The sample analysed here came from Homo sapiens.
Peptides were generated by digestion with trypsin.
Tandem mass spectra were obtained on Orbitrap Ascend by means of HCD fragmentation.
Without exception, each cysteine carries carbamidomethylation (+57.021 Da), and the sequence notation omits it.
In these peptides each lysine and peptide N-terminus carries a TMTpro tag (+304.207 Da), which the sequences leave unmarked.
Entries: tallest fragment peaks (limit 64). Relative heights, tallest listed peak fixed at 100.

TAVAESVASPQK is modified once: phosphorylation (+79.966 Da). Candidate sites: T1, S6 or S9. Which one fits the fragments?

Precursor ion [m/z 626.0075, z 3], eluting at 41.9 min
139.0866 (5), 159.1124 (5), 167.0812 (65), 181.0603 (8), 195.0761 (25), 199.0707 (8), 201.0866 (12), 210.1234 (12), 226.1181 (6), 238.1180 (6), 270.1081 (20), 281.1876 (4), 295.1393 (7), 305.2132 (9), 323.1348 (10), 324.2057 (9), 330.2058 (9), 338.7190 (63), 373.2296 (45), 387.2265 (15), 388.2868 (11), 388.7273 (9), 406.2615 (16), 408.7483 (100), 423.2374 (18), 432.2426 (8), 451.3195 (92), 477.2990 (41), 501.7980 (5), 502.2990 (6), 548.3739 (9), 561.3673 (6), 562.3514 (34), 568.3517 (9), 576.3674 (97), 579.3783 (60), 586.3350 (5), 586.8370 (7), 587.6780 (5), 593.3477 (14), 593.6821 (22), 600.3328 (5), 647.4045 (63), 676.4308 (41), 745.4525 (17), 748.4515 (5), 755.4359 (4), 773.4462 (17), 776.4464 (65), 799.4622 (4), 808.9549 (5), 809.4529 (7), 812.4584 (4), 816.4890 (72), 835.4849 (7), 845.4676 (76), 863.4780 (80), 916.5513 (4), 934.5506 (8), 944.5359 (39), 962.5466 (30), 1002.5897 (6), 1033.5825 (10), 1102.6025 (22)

Take b6 at 863.4780, b7 at 962.5466 and b8 at 1033.5825: this evidence fits S9 and not S6. The site that agrees with b3 at 576.3674, b5 at 776.4464 and b6 at 863.4780 is S9 and not T1. It sits on S9: TAVAESVAS[Phospho]PQK.

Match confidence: almost certain, 99%
Peaks accounted for:
| m/z | ion |
|---|---|
| 201.0866 | internal AE |
| 226.1181 | internal PQ |
| 305.2132 | intact tag |
| 330.2058 | y3-NH3(2+) |
| 338.7190 | y3(2+) |
| 373.2296 | y4-H3PO4(2+) |
| 406.2615 | b1 |
| 408.7483 | y5-H3PO4(2+) |
| 451.3195 | y1 |
| 477.2990 | b2 |
| 501.7980 | y7-H3PO4(2+) |
| 502.2990 | y7-H3PO4(2+) M+1 |
| 548.3739 | a3 |
| 561.3673 | y2-H2O |
| 562.3514 | y2-NH3 |
| 576.3674 | b3 |
| 579.3783 | y2 |
| 593.3477 | precursor-H3PO4(3+) |
| 593.6821 | precursor-H3PO4(3+) M+1 |
| 647.4045 | b4 |
| 676.4308 | y3 |
| 745.4525 | y4-H3PO4 |
| 748.4515 | a5 |
| 776.4464 | b5 |
| 816.4890 | y5-H3PO4 |
| 835.4849 | a6 |
| 845.4676 | b6-H2O |
| 863.4780 | b6 |
| 934.5506 | a7 |
| 944.5359 | b7-H2O |
| 962.5466 | b7 |
| 1002.5897 | y7-H3PO4 |
| 1033.5825 | b8 |
| 1102.6025 | b9-H3PO4 |